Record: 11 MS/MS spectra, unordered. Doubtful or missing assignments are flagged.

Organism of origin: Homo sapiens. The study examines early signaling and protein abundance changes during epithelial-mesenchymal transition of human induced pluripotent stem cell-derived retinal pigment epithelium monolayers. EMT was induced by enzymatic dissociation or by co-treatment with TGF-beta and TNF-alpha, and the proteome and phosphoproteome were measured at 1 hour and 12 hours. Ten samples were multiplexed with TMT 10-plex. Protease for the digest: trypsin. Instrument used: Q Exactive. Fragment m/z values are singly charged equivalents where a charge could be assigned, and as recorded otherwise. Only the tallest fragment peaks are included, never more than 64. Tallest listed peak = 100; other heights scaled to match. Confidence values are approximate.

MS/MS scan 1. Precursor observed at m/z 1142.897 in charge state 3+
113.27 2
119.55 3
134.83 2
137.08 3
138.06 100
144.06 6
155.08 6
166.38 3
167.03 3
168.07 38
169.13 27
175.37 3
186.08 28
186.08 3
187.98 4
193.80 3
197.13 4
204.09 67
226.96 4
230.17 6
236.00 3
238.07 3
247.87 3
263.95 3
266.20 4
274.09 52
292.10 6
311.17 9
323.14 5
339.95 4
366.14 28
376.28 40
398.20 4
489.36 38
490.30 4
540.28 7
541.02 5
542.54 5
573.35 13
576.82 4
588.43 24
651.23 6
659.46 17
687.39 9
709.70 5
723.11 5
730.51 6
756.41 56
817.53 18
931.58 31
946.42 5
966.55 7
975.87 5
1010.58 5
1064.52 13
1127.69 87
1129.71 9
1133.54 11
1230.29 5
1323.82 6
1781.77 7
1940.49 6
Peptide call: (+229.16)-TLENS(+79.97)PISSC(+57.02)DTSDTEGPVPVNSAAVLK(+229.16)
Confidence: probable, 90%
Chemical formula: C136[13C]8H239N34[15N]2O55PS
Calculated monoisotopic mass: 3425.6679 Da
Organism: Homo sapiens
Ion assignments:
  155.08 internal-GP
  169.13 internal-PV-28
  197.13 internal-PV
  230.17 intact tag
  311.17 internal-PVN
  376.28 y1
  398.20 internal-PVNS
  489.36 y2
  540.28 internal-PVNSAA
  573.35 b3
  588.43 y3
  659.46 y4
  687.39 b4
  730.51 y5
  756.41 b5-98
  817.53 y6
  931.58 y7
  966.55 b7-98
  1064.52 b7
  1127.69 y9
  1133.54 b8-18
  1323.82 y11

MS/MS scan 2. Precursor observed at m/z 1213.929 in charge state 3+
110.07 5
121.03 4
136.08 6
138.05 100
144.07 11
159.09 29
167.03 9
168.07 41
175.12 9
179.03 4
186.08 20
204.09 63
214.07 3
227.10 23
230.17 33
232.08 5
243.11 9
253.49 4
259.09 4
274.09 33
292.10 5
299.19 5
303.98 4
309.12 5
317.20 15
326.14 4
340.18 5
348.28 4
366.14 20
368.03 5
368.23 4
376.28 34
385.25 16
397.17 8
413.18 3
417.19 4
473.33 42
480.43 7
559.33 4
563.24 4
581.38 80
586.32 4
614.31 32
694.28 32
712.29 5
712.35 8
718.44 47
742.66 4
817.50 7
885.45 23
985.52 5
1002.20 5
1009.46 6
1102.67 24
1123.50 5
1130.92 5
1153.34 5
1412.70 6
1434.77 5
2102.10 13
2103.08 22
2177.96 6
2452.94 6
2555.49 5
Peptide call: (+229.16)-S(+79.97)PSMPSLNQTWPELNQSSEDTAIVHPVPIR
Confidence: probable, 90%
Chemical formula: C153[13C]4H249N41[15N]O53PS
Calculated monoisotopic mass: 3638.7643 Da
Organism: Homo sapiens
Ion assignments:
  110.07 H immonium
  159.09 W immonium
  175.12 y1
  230.17 intact tag
  340.18 internal-PEL
  368.23 y3-17
  385.25 y3
  397.17 b1
  413.18 internal-WPE
  563.24 b3-18
  581.38 y5
  614.31 b4-98
  694.28 b4-18
  712.29 b4
  718.44 y6
  817.50 y7
  1009.46 b7
  1102.67 y10
  1123.50 b8
  2102.10 y19

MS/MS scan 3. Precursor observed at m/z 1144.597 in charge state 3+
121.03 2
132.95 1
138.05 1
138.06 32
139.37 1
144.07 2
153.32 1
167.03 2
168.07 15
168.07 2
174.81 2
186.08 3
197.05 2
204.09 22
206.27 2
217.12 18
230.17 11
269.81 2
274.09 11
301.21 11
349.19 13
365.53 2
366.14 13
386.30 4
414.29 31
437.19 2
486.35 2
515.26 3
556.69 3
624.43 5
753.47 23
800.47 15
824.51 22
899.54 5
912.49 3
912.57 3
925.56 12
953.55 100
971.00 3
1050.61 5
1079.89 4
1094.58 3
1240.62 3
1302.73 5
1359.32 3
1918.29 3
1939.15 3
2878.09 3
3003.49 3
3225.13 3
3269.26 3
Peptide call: (+229.16)-ALPLEAEPPPGPPS(+79.97)PSVTTEGQAVK(+229.16)PEPT
Confidence: uncertain, 50%
Not ruled out: (+229.16)-ALPLEAEPPPGPPSPS(+79.97)VTTEGQAVK(+229.16)PEPT (outside chance, 15%); (+229.16)-ALPLEAEPPPGPPSPSVTT(+79.97)EGQAVK(+229.16)PEPT (outside chance, 15%); (+229.16)-ALPLEAEPPPGPPSPSVT(+79.97)TEGQAVK(+229.16)PEPT (outside chance, 10%)
The site of the modification is ambiguous.
Organism: Homo sapiens
Ion assignments for the leading candidate:
  217.12 y2
  230.17 intact tag
  301.21 b1
  349.19 internal-PPPG
  386.30 a2
  414.29 b2
  624.43 b4
  753.47 b5
  800.47 y5
  824.51 b6
  899.54 y6
  925.56 a7
  953.55 b7
  1050.61 b8

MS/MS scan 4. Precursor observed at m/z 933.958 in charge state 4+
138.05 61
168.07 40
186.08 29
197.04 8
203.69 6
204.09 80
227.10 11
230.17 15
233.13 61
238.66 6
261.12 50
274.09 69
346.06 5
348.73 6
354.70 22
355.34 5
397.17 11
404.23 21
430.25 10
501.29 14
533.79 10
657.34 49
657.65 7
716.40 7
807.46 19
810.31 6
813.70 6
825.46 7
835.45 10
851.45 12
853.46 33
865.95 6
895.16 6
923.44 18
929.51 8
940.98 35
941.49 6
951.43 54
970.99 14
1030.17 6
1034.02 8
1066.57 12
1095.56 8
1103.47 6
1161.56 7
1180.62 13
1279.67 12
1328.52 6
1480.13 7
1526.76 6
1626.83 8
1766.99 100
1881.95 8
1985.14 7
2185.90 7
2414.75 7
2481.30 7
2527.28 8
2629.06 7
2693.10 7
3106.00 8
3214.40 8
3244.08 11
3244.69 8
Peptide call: (+229.16)-AEASS(+79.97)PVPYLSPETNPASSTSAVNHNVNLTNVR
Confidence: uncertain, 55%
Not ruled out: (+229.16)-AEAS(+79.97)SPVPYLSPETNPASSTSAVNHNVNLTNVR (outside chance, 35%)
The site of the modification is ambiguous.
Organism: Homo sapiens
Ion assignments for the leading candidate:
  230.17 intact tag
  430.25 b2
  501.29 b3
  533.79 y9^2
  657.34 b5-98
  716.40 y6
  853.46 b7-98
  923.44 a7
  929.51 y8
  940.98 y18^2
  951.43 b7
  1066.57 y9
  1161.56 y22^2
  1180.62 y10
  1279.67 y11

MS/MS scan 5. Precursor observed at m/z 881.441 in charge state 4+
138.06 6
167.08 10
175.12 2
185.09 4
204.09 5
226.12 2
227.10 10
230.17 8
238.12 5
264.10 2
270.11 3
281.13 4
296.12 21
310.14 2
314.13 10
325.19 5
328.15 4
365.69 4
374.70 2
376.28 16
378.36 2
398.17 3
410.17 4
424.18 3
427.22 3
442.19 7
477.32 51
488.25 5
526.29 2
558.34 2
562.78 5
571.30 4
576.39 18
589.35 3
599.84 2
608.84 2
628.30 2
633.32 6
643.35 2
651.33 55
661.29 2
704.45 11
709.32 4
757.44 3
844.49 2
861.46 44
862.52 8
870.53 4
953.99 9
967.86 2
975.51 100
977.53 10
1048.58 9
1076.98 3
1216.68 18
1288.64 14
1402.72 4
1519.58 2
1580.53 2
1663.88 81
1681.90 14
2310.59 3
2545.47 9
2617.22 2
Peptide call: (+229.16)-NYGSPINPSEIVPETNPTS(+79.97)PAADGTQVTK(+229.16)
Confidence: probable, 85%
Chemical formula: C144[13C]8H243N36[15N]2O55P
Calculated monoisotopic mass: 3521.7333 Da
Organism: Homo sapiens
Ion assignments:
  167.08 internal-SP-18
  185.09 internal-SP
  227.10 internal-PE
  230.17 intact tag
  296.12 internal-PSE-18
  310.14 internal-PET-18
  314.13 internal-PSE
  325.19 internal-PIN
  328.15 internal-PET
  376.28 y1
  427.22 internal-PSEI
  442.19 internal-PETN
  477.32 y2
  526.29 internal-PSEIV
  576.39 y3
  599.84 y10-18^2
  608.84 y10^2
  633.32 b4-18
  643.35 y11-98^2
  651.33 b4
  704.45 y4
  861.46 b6
  862.52 y6
  975.51 b7
  1048.58 y8
  1216.68 y10
  1288.64 b10

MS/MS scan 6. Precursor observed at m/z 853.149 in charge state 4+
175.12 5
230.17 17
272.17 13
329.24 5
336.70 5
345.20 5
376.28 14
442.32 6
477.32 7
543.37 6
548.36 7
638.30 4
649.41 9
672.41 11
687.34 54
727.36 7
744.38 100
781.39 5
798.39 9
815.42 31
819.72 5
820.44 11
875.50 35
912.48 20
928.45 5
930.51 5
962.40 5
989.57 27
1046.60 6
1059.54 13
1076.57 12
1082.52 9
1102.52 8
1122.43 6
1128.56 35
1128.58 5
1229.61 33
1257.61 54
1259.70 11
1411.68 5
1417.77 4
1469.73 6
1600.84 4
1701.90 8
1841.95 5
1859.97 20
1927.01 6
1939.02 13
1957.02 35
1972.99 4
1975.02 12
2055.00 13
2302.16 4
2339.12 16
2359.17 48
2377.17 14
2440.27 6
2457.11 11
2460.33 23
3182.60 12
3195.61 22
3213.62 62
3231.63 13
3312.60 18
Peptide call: (+229.16)-RGEGDAPFS(+79.97)EPGTTSTQRPSS(+79.97)PETATK(+229.16)
Confidence: uncertain, 50%
Not ruled out: (+229.16)-RGEGDAPFS(+79.97)EPGTTS(+79.97)TQRPSSPETATK(+229.16) (outside chance, 15%); (+229.16)-RGEGDAPFS(+79.97)EPGTTSTQRPS(+79.97)SPETATK(+229.16) (outside chance, 10%); (+229.16)-RGEGDAPFS(+79.97)EPGTTST(+79.97)QRPSSPETATK(+229.16) (outside chance, 10%)
The site of the modification is ambiguous.
Organism: Homo sapiens
Ion assignments for the leading candidate:
  230.17 intact tag
  376.28 y1
  477.32 y2
  548.36 y3
  649.41 y4
  727.36 b5-17
  744.38 b5
  798.39 b6-17
  815.42 b6
  875.50 y6
  912.48 b7
  1059.54 b8
  1128.56 b9-98
  1257.61 b10-98
  1411.68 b12-98
  1600.84 y13-98
  1701.90 y14-98
  1859.97 y16-98
  1957.02 y17-98
  2055.00 y17

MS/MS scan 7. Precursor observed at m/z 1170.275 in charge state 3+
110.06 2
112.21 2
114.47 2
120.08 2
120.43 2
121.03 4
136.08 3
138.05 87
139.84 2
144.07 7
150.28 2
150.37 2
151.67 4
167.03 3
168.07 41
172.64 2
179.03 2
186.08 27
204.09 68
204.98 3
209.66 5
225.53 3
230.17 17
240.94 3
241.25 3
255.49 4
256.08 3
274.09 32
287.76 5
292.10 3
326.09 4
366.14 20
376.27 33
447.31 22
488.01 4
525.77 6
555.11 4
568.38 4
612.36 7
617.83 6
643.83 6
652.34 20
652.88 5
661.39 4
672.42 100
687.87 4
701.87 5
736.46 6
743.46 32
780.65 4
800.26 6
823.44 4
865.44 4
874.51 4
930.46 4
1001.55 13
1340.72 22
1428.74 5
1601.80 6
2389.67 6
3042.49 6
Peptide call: (+229.16)-RLS(+79.97)AQGQAISVVGSLSSMSPLEEEAPQAK(+229.16)
Confidence: probable, 90%
Chemical formula: C141[13C]8H253N38[15N]2O52PS
Calculated monoisotopic mass: 3507.8050 Da
Organism: Homo sapiens
Ion assignments:
  230.17 intact tag
  376.27 y1
  447.31 y2
  525.77 b7^2
  568.38 b3-98
  612.36 b10-98^2
  617.83 b9^2
  652.34 b10-18^2
  672.42 y4
  701.87 b11-18^2
  743.46 y5
  823.44 b14-18^2
  865.44 b5
  1001.55 y7
  1340.72 y10

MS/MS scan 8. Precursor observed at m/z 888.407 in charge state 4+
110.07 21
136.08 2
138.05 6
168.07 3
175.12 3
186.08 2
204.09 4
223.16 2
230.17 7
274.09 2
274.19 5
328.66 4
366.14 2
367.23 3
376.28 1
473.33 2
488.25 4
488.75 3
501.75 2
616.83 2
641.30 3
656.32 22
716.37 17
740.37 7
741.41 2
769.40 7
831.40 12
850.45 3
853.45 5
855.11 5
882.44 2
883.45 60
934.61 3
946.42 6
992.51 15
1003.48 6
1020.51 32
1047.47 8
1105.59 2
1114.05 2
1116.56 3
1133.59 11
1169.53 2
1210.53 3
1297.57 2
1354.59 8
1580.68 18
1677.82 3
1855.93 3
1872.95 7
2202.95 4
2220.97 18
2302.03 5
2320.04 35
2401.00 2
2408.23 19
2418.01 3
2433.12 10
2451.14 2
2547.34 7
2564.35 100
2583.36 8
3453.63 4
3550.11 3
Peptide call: (+229.16)-HSSDINHLVTQGRES(+79.97)PEGSYTDDANQEVR
Confidence: probable, 85%
Not ruled out: (+229.16)-HSSDINHLVT(+79.97)QGRESPEGSYTDDANQEVR (outside chance, 10%)
The site of the modification is ambiguous.
Chemical formula: C140[13C]4H226N44[15N]O58P
Calculated monoisotopic mass: 3549.5961 Da
Organism: Homo sapiens
Ion assignments for the leading candidate:
  110.07 H immonium
  136.08 Y immonium
  175.12 y1
  230.17 intact tag
  274.19 y2
  328.66 b4^2
  367.23 b1
  501.75 b7-18^2
  616.83 b9^2
  656.32 b4
  716.37 y6
  741.41 a5
  769.40 b5
  831.40 y7
  883.45 b6
  946.42 y8
  992.51 a7
  1003.48 b7-17
  1020.51 b7
  1047.47 y9
  1105.59 a8
  1116.56 b8-17
  1133.59 b8
  1210.53 y10
  1297.57 y11
  1354.59 y12
  1580.68 y14
  1872.95 b15-98
  2220.97 y20-98
  2320.04 y21-98
  2401.00 y21-17
  2418.01 y21
  2433.12 y22-98

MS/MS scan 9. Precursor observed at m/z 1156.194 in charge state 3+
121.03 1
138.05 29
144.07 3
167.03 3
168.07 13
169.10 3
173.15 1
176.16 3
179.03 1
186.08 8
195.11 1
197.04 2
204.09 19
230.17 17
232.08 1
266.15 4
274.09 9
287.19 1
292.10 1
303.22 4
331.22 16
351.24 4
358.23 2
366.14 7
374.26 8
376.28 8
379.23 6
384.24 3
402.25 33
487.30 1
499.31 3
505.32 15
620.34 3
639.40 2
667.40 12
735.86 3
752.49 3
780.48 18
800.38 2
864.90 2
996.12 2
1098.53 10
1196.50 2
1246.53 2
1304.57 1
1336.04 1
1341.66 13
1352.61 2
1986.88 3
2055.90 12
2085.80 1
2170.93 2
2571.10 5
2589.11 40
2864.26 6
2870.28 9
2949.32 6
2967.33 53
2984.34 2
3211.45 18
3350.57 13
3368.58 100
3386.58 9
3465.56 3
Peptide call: (+229.16)-TAPPALPTGYDS(+79.97)EEEEESRPMSYDEK(+229.16)
Confidence: favoured, 70%
Not ruled out: (+229.16)-TAPPALPT(+79.97)GYDSEEEEESRPMSYDEK(+229.16) (outside chance, 30%)
The site of the modification is ambiguous.
Organism: Homo sapiens
Ion assignments for the leading candidate:
  169.10 internal-AP
  195.11 internal-PP
  230.17 intact tag
  266.15 internal-APP
  303.22 a1
  331.22 b1
  374.26 a2
  376.28 y1
  379.23 internal-PPAL
  384.24 b2-18
  402.25 b2
  487.30 y2-18
  499.31 b3
  505.32 y2
  620.34 y3
  639.40 a5
  667.40 b5
  735.86 y10^2
  752.49 a6
  780.48 b6
  800.38 y11^2
  864.90 y12^2
  1098.53 y7
  1246.53 y19-98^2
  1341.66 y9
  1986.88 y14
  2055.90 y15-98
  2170.93 y16-98
  2589.11 y20-98
  2864.26 b24-98
  2870.28 y23-98
  2967.33 y24-98

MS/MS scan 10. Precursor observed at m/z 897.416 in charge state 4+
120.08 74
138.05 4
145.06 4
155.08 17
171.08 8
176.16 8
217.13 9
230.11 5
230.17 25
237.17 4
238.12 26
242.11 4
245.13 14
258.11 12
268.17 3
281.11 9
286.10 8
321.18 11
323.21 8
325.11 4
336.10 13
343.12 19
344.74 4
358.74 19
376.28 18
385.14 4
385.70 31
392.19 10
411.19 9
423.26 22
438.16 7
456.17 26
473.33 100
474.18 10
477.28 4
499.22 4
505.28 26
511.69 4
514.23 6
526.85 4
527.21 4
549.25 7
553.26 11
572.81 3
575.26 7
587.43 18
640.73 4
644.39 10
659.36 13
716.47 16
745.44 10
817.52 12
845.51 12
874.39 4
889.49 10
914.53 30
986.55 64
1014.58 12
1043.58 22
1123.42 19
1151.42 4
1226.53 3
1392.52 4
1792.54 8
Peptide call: (+42.01)-AGSDTAPFLSQADDPDDGPVPGT(+79.97)PGLPGSTGNPK(+229.16)
Confidence: uncertain, 45%
Not ruled out: (+42.01)-AGSDTAPFLS(+79.97)QADDPDDGPVPGTPGLPGSTGNPK(+229.16) (uncertain, 40%)
The site of the modification is ambiguous.
Organism: Homo sapiens
Ion assignments for the leading candidate:
  120.08 F immonium
  171.08 b2
  230.11 a3
  230.17 intact tag
  237.17 y2^2
  242.11 internal-PGS
  258.11 b3
  268.17 internal-PGL
  336.10 internal-PGT(+79.97)
  376.28 y1
  385.14 internal-PDDG
  456.17 b5-18
  473.33 y2
  474.18 b5
  514.23 internal-PGSTGN
  527.21 b6-18
  644.39 y4
  745.44 y5
  889.49 y7
  986.55 y8

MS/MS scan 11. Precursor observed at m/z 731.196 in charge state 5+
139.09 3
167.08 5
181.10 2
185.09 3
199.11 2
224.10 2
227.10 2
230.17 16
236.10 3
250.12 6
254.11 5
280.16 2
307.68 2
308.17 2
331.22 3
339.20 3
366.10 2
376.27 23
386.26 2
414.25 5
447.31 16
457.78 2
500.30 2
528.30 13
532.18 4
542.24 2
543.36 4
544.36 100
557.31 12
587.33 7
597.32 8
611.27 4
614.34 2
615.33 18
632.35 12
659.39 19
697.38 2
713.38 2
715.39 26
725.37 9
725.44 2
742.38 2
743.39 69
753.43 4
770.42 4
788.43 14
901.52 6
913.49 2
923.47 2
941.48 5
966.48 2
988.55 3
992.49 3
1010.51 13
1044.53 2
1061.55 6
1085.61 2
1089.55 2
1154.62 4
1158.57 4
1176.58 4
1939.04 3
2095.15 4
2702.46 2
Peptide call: (+229.16)-TPEPVVPT(+79.97)APELRPSTSTDRPVTPK(+229.16)PTSR
Confidence: uncertain, 40%
Not ruled out: (+229.16)-TPEPVVPTAPELRPSTSTDRPVT(+79.97)PK(+229.16)PTSR (outside chance, 10%)
The site of the modification is ambiguous.
Ion assignments for the leading candidate:
  230.17 intact tag
  331.22 b1
  457.78 y6^2
  557.31 b3
  725.44 a5
  753.43 b5
  1939.04 y16-17
  2095.15 y17-17
  2702.46 y23-98